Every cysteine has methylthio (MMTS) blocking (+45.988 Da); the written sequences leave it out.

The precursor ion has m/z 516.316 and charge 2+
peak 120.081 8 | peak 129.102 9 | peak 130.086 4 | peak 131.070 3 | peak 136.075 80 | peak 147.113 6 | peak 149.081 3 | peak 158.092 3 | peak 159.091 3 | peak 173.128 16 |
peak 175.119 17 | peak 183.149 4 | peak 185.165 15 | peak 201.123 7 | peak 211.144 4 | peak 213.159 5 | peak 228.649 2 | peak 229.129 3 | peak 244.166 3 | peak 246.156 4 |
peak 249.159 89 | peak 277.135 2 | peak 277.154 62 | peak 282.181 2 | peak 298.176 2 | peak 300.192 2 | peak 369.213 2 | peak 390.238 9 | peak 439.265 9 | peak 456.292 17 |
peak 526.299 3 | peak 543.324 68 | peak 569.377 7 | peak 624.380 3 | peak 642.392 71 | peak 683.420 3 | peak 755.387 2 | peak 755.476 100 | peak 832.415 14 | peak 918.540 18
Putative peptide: LYLVSPIAR, very high
Mods: none
Chemical formula: C49H82N12O12
Share of listed intensity explained: 87%
Protein match: H/ACA ribonucleoprotein complex subunit 2 (AXG93_1962s1750, A0A176WDK1)
Protein positions: 21-29
Organism: Marchantia polymorpha
Neutral mass: 1030.617 Da
Residues the ladder does not order: P6-I7
Annotated peaks: y7 at 755.476, a2 at 249.159, Imm-Y at 136.075, y6 at 642.392, y5 at 543.324, b2 at 277.154, y8 at 918.540, y1 at 175.119, y4 at 456.292, int. LV-28 at 185.165, b3 at 390.238, y4-17 at 439.265, int. LV at 213.159, y2 at 246.156, int. PI at 211.144, int. PI-28 at 183.149, y5-17 at 526.299, y6-18 at 624.380, y2-17 at 229.129, y1-17 at 158.092, int. PIA at 282.181, int. LVS at 300.192, y4^2 at 228.649, int. SPI at 298.176, int. SPIA at 369.213

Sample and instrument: Organism: Marchantia polymorpha. The peptides come from proteins digested with trypsin. Tandem mass spectra were obtained on Orbitrap Exploris 480 by means of HCD fragmentation.